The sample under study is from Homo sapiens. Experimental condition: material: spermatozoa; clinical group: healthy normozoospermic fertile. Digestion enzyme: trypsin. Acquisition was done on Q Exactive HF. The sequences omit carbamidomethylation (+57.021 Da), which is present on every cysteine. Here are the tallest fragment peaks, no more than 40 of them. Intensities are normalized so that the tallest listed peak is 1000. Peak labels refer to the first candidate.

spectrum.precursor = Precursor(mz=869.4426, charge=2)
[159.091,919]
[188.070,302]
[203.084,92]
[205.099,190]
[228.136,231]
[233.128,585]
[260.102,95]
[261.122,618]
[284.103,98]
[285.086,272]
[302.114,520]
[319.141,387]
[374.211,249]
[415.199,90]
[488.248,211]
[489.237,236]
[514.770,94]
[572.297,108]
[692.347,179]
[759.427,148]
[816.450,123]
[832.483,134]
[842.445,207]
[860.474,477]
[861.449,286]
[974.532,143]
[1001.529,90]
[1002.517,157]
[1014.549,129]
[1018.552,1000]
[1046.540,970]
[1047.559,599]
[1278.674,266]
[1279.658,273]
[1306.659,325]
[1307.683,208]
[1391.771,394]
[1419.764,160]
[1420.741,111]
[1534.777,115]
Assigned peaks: y1+ = 205.10, y2+ = 319.14, y5+ = 692.35, b7+ = 759.43, b8+ = 860.47, b9+ = 1046.54, b10++ = 572.30, b11+ = 1306.66, b12+ = 1419.76, y2-NH3+ = 302.11, y3-NH3+ = 415.20, b8-H2O+ = 842.45, b9-H2O++ = 514.77, a9+ = 1018.55, a11+ = 1278.67, int(LN) = 228.14, int(PYL) = 374.21, imm(W) = 159.09
Best match: RPGIYTATWPYLNW, probability 0.99
Share of listed intensity explained: 55% | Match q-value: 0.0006 | Source protein: Acrosin (ACR, P10323) | Measured neutral mass: 1736.871 Da | Order not fixed by the main ion series: R1-A7